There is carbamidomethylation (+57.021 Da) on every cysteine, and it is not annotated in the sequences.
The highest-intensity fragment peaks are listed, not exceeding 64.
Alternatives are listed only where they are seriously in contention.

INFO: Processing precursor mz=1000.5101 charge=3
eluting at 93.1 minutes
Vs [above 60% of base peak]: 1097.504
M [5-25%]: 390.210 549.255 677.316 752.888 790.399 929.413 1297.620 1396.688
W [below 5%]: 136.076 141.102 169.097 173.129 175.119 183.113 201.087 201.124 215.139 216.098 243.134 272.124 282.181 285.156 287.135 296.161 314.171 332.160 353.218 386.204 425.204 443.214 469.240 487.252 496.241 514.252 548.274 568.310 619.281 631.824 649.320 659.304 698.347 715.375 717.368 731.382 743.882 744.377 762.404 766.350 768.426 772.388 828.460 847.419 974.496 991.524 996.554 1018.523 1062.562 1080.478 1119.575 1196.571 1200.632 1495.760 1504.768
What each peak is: 175.119 (y1) | 390.210 (y3) | 619.281 (y5) | 766.350 (y6) | 929.413 (y7) | 1097.504 (y9) | 549.255 (y9 2+) | 1196.571 (y10) | 1297.620 (y11) | 649.320 (y11 2+) | 1396.688 (y12) | 1495.760 (y13) | 243.134 (b2) | 314.171 (b3) | 443.214 (b4) | 514.252 (b5) | 677.316 (b6) | 790.399 (b7) | 847.419 (b8) | 1018.523 (b9) | 1119.575 (b10) | 717.368 (b13 2+) | 1504.768 (b14) | 752.888 (b14 2+) | 1080.478 (y9-NH3) | 296.161 (b3-H2O) | 425.204 (b4-H2O) | 496.241 (b5-H2O) | 659.304 (b6-H2O) | 772.388 (b7-H2O) | 1200.632 (b11-H2O) | 743.882 (b14-H2O 2+) | 744.377 (b14-NH3 2+) | 215.139 (a2) | 762.404 (a7) | 141.102 (internal PA-CO) | 169.097 (internal PA) | 173.129 (internal TV-CO) | 183.113 (internal TV-H2O) | 201.087 (internal AE) | 201.124 (internal TV) | 216.098 (internal TN) | 272.124 (internal AEA) | 285.156 (internal NAV) | 287.135 (internal TNA) | 332.160 (internal PAY) | 386.204 (internal VTNA) | 136.076 (imm Y)
Top hit: EIAEAYLGK(+43.01)TVTNAVVTVPAYFNDSQR - 99%
Molecular formula: C133H207N35O44 | Mass error: +1.6 ppm | Explained intensity: 89% | Backbone bonds with an ion: 20 of 26 | Protein: Heat shock cognate 71 kDa protein (HSPA8, P11142) | Location: 129-155 | Organism: Homo sapiens

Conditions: Species: Homo sapiens. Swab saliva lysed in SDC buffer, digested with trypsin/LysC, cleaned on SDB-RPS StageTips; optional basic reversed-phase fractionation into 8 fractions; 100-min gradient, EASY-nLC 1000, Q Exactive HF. Sample details: material: saliva; clinical group: healthy; fraction: 1. Peptides were produced with trypsin as the protease. Peptide fragmentation: HCD.